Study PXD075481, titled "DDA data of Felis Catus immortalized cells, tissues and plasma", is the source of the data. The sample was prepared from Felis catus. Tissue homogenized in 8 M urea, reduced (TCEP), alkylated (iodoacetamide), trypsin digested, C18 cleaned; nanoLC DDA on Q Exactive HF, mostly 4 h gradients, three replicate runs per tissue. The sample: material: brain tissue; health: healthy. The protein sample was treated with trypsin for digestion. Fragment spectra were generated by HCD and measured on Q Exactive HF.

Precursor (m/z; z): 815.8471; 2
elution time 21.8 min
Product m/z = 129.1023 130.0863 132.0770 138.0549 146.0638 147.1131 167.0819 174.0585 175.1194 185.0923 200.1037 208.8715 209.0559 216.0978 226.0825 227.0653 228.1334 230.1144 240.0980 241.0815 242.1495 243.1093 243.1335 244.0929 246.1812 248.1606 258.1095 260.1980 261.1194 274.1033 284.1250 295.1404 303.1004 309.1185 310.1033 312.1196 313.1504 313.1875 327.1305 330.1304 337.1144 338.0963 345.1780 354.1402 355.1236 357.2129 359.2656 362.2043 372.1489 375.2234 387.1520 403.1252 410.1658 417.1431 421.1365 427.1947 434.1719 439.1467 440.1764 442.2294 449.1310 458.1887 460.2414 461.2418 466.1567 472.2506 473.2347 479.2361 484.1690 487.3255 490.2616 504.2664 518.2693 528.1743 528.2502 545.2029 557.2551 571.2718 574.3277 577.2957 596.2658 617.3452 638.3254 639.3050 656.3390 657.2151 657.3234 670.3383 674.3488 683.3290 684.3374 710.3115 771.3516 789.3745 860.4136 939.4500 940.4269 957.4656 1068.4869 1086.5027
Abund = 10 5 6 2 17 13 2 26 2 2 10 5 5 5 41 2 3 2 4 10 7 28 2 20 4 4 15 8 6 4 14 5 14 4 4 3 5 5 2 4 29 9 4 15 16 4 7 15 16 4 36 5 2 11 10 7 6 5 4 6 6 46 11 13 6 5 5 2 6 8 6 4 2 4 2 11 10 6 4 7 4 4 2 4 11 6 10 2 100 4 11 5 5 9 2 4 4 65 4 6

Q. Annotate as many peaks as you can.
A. y1 +K (147.11), y2 +T (248.16), y3 +N (362.20), y4 +Q (490.26), y5 +S (577.30), y6 +P (674.35), y7 +D (789.37), y8 +A (860.41), y9 +P (957.47), y9(2+) (479.24), y10 +E (1086.50), b1 +(+42.01)-M (174.06), b2 +E (303.10), b3 +N (417.14), b4 +Q (545.20), y1-H2O (129.10), y1-NH3 (130.09), y3-NH3 (345.18), y4-H2O (472.25), y4-NH3 (473.23), y6-H2O (656.34), y6-NH3 (657.32), y9-H2O (939.45), y10-H2O (1068.49), b4-NH3 (528.17), b5-NH3 (657.22), a1 (146.06), int PAD (284.13), int PSQ-H2O (295.14), int PSQ (313.15), int ENQ-H2O (354.14), int ENQ (372.15), int PSQN (427.19), int PADPSQ (596.27)

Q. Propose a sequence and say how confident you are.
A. (+42.01)-MENQEPADPSQNTK
Estimated confidence: 99%

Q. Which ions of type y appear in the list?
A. y1, y2, y3, y4, y5, y6, y7, y8, y9 and y10.

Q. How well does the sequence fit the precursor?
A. Error in ppm: -8.8 (calculated m/z 815.8543).